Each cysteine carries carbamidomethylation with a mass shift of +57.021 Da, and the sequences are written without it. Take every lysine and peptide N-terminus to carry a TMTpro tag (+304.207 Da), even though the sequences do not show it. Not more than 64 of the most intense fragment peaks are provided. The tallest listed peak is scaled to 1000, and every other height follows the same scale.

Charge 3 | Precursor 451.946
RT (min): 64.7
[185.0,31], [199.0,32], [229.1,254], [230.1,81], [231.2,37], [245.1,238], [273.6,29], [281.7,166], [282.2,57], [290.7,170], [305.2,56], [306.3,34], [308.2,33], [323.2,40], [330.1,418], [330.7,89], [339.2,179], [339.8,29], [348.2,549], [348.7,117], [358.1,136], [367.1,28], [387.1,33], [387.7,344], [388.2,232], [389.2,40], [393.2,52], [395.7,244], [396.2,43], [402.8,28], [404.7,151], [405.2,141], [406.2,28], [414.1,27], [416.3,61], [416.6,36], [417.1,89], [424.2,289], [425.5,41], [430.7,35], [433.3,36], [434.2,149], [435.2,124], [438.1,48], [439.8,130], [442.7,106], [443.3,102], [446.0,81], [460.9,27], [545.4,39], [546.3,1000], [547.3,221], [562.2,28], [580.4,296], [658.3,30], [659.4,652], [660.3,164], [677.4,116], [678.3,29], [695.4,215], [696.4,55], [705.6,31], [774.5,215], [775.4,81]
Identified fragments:
290.7: y2^2
330.1: b4^2
348.2: a1 or y3^2
387.7: b5^2
395.7: y4-H2O^2
404.7: y4^2
443.3: b6-H2O^2
446.0: prec-H2O^3
546.3: b3
547.3: b3 isotope
580.4: y2
659.4: b4
660.3: b4 isotope
677.4: y3-H2O
678.3: y3-H2O isotope
695.4: y3
696.4: y3 isotope
774.5: b5
775.4: b5 isotope
Potential peptides:
#1 AGILDEK [95%]
PTMs: only the fixed ones; Monoisotopic mass: 1352.8161 Da

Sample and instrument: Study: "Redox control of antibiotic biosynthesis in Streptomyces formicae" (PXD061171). The sample analysed here came from Streptomyces formicae. The sample: material: whole-cell biomass; medium: SFM agar; time: 5 days growth. Digest: trypsin. Fragment spectra were generated by CID and measured on Orbitrap Eclipse. MS2 resolution: low (0.5 m/z tolerance).